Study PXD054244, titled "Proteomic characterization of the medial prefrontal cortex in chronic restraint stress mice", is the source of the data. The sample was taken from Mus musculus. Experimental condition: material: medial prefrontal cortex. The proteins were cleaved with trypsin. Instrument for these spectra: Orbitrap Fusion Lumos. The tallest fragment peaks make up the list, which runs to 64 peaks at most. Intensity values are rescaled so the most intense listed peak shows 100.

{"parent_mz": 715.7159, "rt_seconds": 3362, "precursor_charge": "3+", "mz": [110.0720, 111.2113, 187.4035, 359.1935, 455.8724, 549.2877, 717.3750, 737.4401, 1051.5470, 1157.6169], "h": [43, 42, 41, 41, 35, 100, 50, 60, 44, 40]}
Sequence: (tmtpro)-EDPAASLDAYAHALLAGR (60%)
Measured neutral mass: 2144.126 Da
Fragment ions:
b2: 549.2877
y7: 737.4401
b4: 717.3750
imm(H): 110.0720
y11: 1157.6169